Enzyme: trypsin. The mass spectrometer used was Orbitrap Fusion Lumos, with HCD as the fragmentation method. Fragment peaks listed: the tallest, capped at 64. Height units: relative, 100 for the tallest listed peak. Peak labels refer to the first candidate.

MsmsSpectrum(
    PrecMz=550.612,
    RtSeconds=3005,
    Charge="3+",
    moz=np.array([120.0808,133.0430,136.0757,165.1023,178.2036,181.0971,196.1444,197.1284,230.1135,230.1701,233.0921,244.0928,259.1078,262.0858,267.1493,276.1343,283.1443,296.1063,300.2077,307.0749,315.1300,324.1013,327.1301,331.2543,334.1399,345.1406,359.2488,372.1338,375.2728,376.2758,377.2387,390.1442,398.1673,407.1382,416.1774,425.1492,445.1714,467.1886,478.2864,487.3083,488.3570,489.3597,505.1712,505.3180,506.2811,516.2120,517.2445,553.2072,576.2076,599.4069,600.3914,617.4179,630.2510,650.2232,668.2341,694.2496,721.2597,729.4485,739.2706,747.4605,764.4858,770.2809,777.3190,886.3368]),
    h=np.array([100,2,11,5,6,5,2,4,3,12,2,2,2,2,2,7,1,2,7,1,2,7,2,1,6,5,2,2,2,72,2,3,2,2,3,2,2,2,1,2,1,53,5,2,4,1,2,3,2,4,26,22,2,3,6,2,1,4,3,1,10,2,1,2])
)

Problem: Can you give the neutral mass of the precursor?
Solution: 1648.814 Da, found by subtracting 1.00728 from the m/z and multiplying the difference by 3.

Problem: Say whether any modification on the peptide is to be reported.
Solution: Yes. Modification entry: carbamidomethylation on C2 and a TMT 6/10/11-plex tag on K11.

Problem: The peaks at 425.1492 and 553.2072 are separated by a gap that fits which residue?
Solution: The gap equals 128.0580 and corresponds to glutamine (Q), which has a residue mass of 128.0586.

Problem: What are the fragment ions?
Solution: 376.2758 (y1+ +K[+229.1629]), 489.3597 (y2+ +I), 617.4179 (y3+ +Q), 764.4858 (y4+ +F), 324.1013 (b2+ +YC[+57.0215]), 425.1492 (b3+ +T), 553.2072 (b4+ +Q), 668.2341 (b5+ +D), 739.2706 (b6+ +A), 886.3368 (b7+ +F), 359.2488 (y1-NH3+), 599.4069 (y3-H2O+), 600.3914 (y3-NH3+), 747.4605 (y4-NH3+), 407.1382 (b3-H2O+), 650.2232 (b5-H2O+), 721.2597 (b6-H2O+), 296.1063 (a2+), 230.1135 (internal TQ), 244.0928 (internal QD), 262.0858 (internal C[+57.0215]T), 276.1343 (internal FQ), 315.1300 (internal QDA), 327.1301 (internal TQD-H2O), 334.1399 (internal DAF), 345.1406 (internal TQD), 372.1338 (internal C[+57.0215]TQ-H2O), 390.1442 (internal C[+57.0215]TQ), 416.1774 (internal TQDA), 505.1712 (internal C[+57.0215]TQD), 120.0808 (imm. F), 133.0430 (imm. C(cam)), 136.0757 (imm. Y), 230.1701 (whole tag)

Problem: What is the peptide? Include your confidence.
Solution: YC[+57.0215]TQDAFFQIK[+229.1629]
P(correct): 99%